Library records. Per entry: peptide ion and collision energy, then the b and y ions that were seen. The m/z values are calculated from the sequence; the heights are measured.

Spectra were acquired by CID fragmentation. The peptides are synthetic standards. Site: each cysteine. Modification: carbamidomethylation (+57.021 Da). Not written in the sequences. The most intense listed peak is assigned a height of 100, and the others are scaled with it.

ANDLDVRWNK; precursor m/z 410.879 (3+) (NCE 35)
131.081 1 y2²⁺
147.113 1 y1
186.087 9 b2
224.121 1 y3²⁺
261.156 1 y2
301.114 5 b3
302.172 3 y4²⁺
351.706 100 y5²⁺
409.219 1 y6²⁺
414.198 1 b4
447.235 1 y3
465.761 12 y7²⁺
523.275 64 y8²⁺
529.225 21 b5
542.762 1 b9²⁺
580.296 27 y9²⁺
603.336 1 y4
628.294 1 b6
702.405 1 y5
784.395 1 b7
817.432 1 y6

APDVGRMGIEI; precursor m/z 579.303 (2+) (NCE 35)
169.097 1 b2
261.145 6 y2
284.124 14 b3
364.181 1 b7²⁺
374.229 2 y3
383.193 10 b4
388.210 6 y7²⁺
392.692 2 b8²⁺
431.250 3 y4
437.744 2 y8²⁺
440.214 3 b5
449.234 10 b9²⁺
495.258 6 y9²⁺
513.755 100 b10²⁺
543.784 38 y10²⁺
562.291 16 y5
596.315 6 b6
718.392 4 y6
727.356 9 b7
775.413 36 y7
784.377 5 b8
874.482 12 y8
897.461 36 b9
989.508 15 y9
1026.504 13 b10
1086.561 1 y10

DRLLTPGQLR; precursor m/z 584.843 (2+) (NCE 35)
175.119 1 y1
272.135 3 b2
285.672 1 y5²⁺
288.203 1 y2
300.179 1 b5²⁺
336.195 1 y6²⁺
348.706 1 b6²⁺
385.219 1 b3
416.262 1 y3
441.246 1 b8²⁺
449.279 1 y8²⁺
473.283 1 y4
497.788 1 b9²⁺
498.303 2 b4
527.330 100 y9²⁺
570.336 9 y5
599.351 4 b5
671.383 6 y6
696.404 1 b6
753.425 1 b7
784.468 5 y7
881.484 3 b8
897.552 9 y8
994.568 4 b9

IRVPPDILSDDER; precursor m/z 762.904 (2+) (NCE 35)
270.192 9 b2
304.162 67 y2
367.669 1 y6²⁺
369.261 6 b3
396.242 1 b7²⁺
419.188 21 y3
424.211 1 y7²⁺
466.314 5 b4
481.725 1 y8²⁺
496.300 2 b9²⁺
530.251 3 y9²⁺
534.215 3 y4
563.366 2 b5
578.778 10 y10²⁺
611.327 2 b11²⁺
621.247 4 y5
628.312 3 y11²⁺
675.849 3 b12²⁺
678.393 84 b6
706.362 13 y12²⁺
734.332 19 y6
791.477 5 b7
847.416 77 y7
904.561 6 b8
962.443 3 y8
991.594 3 b9
1059.495 5 y9
1106.620 30 b10
1156.548 22 y10
1221.647 100 b11
1255.616 14 y11
1350.690 10 b12
1411.718 1 y12

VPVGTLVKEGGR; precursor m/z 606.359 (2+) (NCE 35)
175.119 1 y1
197.128 4 b2
232.140 1 y2
289.162 6 y3
296.197 1 b3
323.188 1 y6²⁺
353.218 3 b4
418.204 9 y4
430.253 1 y8²⁺
454.266 2 b5
458.764 13 y9²⁺
462.282 1 b9²⁺
490.792 2 b10²⁺
508.298 12 y10²⁺
519.303 3 b11²⁺
546.299 15 y5
556.825 100 y11²⁺
567.350 10 b6
645.368 15 y6
666.419 4 b7
758.452 10 y7
794.513 4 b8
859.500 7 y8
916.521 21 y9
923.556 6 b9
980.578 1 b10
1015.589 17 y10
1037.599 2 b11
1112.642 2 y11

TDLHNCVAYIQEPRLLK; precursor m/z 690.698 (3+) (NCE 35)
217.082 2 b2
234.116 2 b4²⁺
260.197 5 y2
265.195 1 y4²⁺
291.138 3 b5²⁺
313.721 11 y5²⁺
330.166 1 b3
373.281 4 y3
378.242 3 y6²⁺
420.687 3 b7²⁺
442.272 12 y7²⁺
456.206 7 b8²⁺
467.225 7 b4
537.737 12 b9²⁺
580.345 37 y9²⁺
581.268 36 b5
594.279 7 b10²⁺
615.864 25 y10²⁺
626.435 93 y5
665.398 6 y11²⁺
741.298 12 b6
745.413 20 y12²⁺
755.477 32 y6
802.435 100 y13²⁺
840.367 12 b7
849.407 2 b14²⁺
870.964 74 y14²⁺
883.536 58 y7
905.949 13 b15²⁺
911.404 42 b8
927.506 14 y15²⁺
962.491 48 b16²⁺
985.020 2 y16²⁺
996.620 21 y8
1074.467 26 b9
1159.683 5 y9
1187.551 18 b10
1230.720 3 y10
1315.610 3 b11
1329.789 1 y11
1444.653 2 b12

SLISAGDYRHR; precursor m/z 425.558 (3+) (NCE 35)
175.119 1 y1
201.123 11 b2
312.178 1 y2
314.207 3 b3
316.175 7 y4²⁺
373.688 1 y5²⁺
401.239 1 b4
402.199 4 y6²⁺
437.718 5 y7²⁺
468.279 1 y3
472.277 1 b5
481.234 32 y8²⁺
529.298 1 b6
537.776 100 y9²⁺
550.778 1 b10²⁺
594.318 1 y10²⁺
631.342 1 y4
644.325 1 b7
807.388 1 b8
874.428 1 y7
963.489 1 b9